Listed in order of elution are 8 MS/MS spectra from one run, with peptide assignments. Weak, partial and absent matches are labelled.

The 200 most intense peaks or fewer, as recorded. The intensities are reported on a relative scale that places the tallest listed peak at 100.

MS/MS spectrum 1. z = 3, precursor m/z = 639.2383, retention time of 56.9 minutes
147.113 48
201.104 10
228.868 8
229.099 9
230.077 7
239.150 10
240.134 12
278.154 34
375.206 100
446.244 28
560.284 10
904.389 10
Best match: QKADGDDS[Phospho]DDDNNAPMK (0.90)
Modifications: phosphorylation on S8; Bond coverage: 6 of 16; Protein: 26S rRNA (cytosine-C(5))-methyltransferase nsun-1 (nsun-1, Q9TYV5); Residues: 573-589; Neutral mass: 1914.693 Da; Residues whose order the peaks leave open: Q1-D9, D10-N12
Labelled peaks: 147.113: y1 | 278.154: y2 | 375.206: y3 | 446.244: y4 | 560.284: y5 | 904.389: y8 | 239.150: b2-18 | 240.134: b2-17 | 201.104: internal PM-28 | 229.099: internal PM | 230.077: internal DN

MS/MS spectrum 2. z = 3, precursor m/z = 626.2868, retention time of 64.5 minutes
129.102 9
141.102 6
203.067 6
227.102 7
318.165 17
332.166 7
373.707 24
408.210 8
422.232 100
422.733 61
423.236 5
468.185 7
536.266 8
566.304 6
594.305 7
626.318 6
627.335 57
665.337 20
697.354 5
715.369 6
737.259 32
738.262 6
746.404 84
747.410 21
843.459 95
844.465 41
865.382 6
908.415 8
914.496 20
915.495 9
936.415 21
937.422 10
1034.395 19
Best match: DSS[Phospho]PRNPEAPPIQSSSK (0.85)
Modifications: phosphorylation on S3; Bond coverage: 7 of 16; Protein: Serine/threonine-protein kinase sel-5 (sel-5, G5ECQ3); Residues: 358-374; Neutral mass: 1875.839 Da; Residues whose order the peaks leave open: D1-S2, S3-N6, P7-E8, P11-I12, S14-K17
Labelled peaks: 408.210: y4 | 536.266: y5 | 746.404: y7 | 373.707: y7^2 | 843.459: y8 | 422.232: y8^2 | 914.496: y9 | 203.067: b2 | 737.259: b6 | 1034.395: b9 | 129.102: y1-18 | 697.354: y13-17^2 | 865.382: b8-98 | 936.415: b9-98 | 227.102: internal PE | 665.337: internal PRNPEA | 422.733: y8^2 isotope | 423.236: y8^2 2nd isotope | 738.262: b6 isotope | 747.410: y7 isotope | 844.465: y8 isotope | 915.495: y9 isotope | 937.422: b9-98 isotope

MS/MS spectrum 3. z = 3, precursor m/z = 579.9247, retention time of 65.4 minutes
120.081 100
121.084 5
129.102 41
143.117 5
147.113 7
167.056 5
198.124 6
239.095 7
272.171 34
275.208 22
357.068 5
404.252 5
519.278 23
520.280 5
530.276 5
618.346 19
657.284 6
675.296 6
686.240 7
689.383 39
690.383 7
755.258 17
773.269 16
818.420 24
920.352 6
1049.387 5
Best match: KS[Phospho]STSDSFEAVDEKK (0.45) or KSS[Phospho]TSDSFEAVDEKK (0.20) or KSSTS[Phospho]DSFEAVDEKK (0.15) or KSST[Phospho]SDSFEAVDEKK (0.10)
Too few site-determining ions to place the modification firmly.
Protein: Uncharacterized protein (CELE_R07E5.7, Q21821); Residues: 20-34; Neutral mass: 1736.752 Da
Labelled peaks, taking the likeliest candidate: 147.113: y1 | 275.208: y2 | 404.252: y3 | 519.278: y4 | 618.346: y5 | 689.383: y6 | 818.420: y7 | 686.240: b6 | 773.269: b7 | 1049.387: b9 | 129.102: y1-18 | 198.124: b2-98 | 675.296: b7-98 | 755.258: b7-18 | 120.081: imm(F) | 121.084: imm(F) isotope | 520.280: y4 isotope | 690.383: y6 isotope

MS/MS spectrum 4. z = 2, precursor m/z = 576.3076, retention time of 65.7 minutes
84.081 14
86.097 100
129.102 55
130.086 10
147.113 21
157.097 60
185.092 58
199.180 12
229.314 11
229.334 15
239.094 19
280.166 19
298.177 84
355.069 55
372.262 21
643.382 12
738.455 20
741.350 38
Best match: SPLITTS[Phospho]PKK (0.75) or SPLIT[Phospho]TSPKK (0.15) or SPLITT[Phospho]SPKK (0.10)
Too few site-determining ions to place the modification firmly.
Protein: Ion_trans_2 domain-containing protein (C17H12.10, O45081); Residues: 12-21; Neutral mass: 1150.601 Da
Labelled peaks, taking the likeliest candidate: 147.113: y1 | 372.262: y3 | 741.350: y6 | 185.092: b2 | 298.177: b3 | 129.102: y1-18 | 130.086: y1-17 | 643.382: y6-98 | 280.166: b3-18 | 157.097: a2 | 84.081: imm(K-17) | 86.097: imm(L/I)

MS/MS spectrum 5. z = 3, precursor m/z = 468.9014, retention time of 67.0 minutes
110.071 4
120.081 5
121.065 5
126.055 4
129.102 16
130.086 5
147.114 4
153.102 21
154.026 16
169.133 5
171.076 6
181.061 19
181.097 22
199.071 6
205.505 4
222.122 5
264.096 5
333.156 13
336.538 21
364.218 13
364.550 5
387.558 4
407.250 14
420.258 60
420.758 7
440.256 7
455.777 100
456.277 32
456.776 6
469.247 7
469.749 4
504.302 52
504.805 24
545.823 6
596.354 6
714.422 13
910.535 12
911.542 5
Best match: EST[Phospho]PPVGRPLGSK (0.80) or ES[Phospho]TPPVGRPLGSK (0.20)
Too few site-determining ions to place the modification firmly.
Protein: RNA polymerase II subunit A C-terminal domain phosphatase (fcp-1, Q95QG8); Residues: 446-458; Neutral mass: 1403.682 Da
Labelled peaks, taking the likeliest candidate: 147.114: y1 | 714.422: y7 | 407.250: y8^2 | 910.535: y9 | 455.777: y9^2 | 504.302: y10^2 | 336.538: y10^3 | 129.102: y1-18 | 130.086: y1-17 | 545.823: y11-98^2 | 199.071: b2-18 | 456.277: y9^2 isotope | 456.776: y9^2 2nd isotope | 504.805: y10^2 isotope | 911.542: y9 isotope

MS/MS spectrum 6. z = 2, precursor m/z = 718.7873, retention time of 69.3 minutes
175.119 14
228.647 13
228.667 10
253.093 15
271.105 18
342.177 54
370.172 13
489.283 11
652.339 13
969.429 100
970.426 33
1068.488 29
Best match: S[Phospho]NSVSDDYSVQR (0.55) or SNS[Phospho]VSDDYSVQR (0.35)
Too few site-determining ions to place the modification firmly.
Protein: Leucine carboxyl methyltransferase 1 (lcmt-1, P46554); Residues: 22-33; Neutral mass: 1435.560 Da
Labelled peaks, taking the likeliest candidate: 175.119: y1 | 489.283: y4 | 652.339: y5 | 969.429: y8 | 1068.488: y9 | 271.105: b3-98 | 370.172: b4-98 | 970.426: y8 isotope

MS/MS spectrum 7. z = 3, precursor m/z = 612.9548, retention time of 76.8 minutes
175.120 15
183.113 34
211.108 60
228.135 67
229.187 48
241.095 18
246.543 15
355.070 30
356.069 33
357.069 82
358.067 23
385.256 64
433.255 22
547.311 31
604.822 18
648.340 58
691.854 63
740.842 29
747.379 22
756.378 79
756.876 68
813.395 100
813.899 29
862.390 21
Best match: LNESSDIDRSPAS[Phospho]PLR (0.75) or LNESSDIDRS[Phospho]PASPLR (0.25)
Too few site-determining ions to place the modification firmly.
Protein: KH domain-containing protein akap-1 (akap-1, Q09285); Residues: 375-390; Neutral mass: 1835.843 Da
Labelled peaks, taking the likeliest candidate: 175.120: y1 | 385.256: y3 | 740.842: y13^2 | 862.390: y15^2 | 228.135: b2 | 433.255: y8-98^2 | 547.311: y10-98^2 | 604.822: y11-98^2 | 648.340: y12-98^2 | 691.854: y13-98^2 | 756.378: y14-98^2 | 813.395: y15-98^2 | 211.108: b2-17 | 756.876: y14-98^2 isotope | 813.899: y15-98^2 isotope

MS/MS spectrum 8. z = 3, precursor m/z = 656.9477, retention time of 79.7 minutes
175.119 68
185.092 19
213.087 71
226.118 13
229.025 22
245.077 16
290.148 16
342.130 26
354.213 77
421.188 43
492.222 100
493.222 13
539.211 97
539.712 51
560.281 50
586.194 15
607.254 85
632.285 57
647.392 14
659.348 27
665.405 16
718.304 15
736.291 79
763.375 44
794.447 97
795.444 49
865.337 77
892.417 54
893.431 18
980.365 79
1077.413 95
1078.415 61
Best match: KAAT[Phospho]PTLEPDEEDAMDR (0.98)
Modifications: phosphorylation on T4; Bond coverage: 10 of 16; Protein: Putative stoned B-like protein (unc-41, P90761); Residues: 857-873; Neutral mass: 1967.821 Da; Residues whose order the peaks leave open: K1-L7
Labelled peaks: 175.119: y1 | 290.148: y2 | 421.188: y3 | 492.222: y4 | 607.254: y5 | 736.291: y6 | 865.337: y7 | 980.365: y8 | 1077.413: y9 | 539.211: y9^2 | 763.375: b7 | 892.417: b8 | 354.213: b4-98 | 632.285: b6-18 | 665.405: b7-98 | 794.447: b8-98 | 185.092: internal PD-28 | 213.087: internal PD | 245.077: internal DE | 342.130: internal EPD | 493.222: y4 isotope | 539.712: y9^2 isotope | 795.444: b8-98 isotope | 1078.415: y9 isotope

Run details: The sample under study is from Caenorhabditis elegans. The sample: material: whole animals, neuronal proteins labelled by TurboID; genotype: pkc-1(nj3) loss of function; pan-neuronal TurboID; time: young adult; extract: streptavidin-enriched proteins, phosphopeptides. Protein digestion was performed with trypsin. The instrument in this experiment was Q Exactive HF; ions were fragmented by HCD.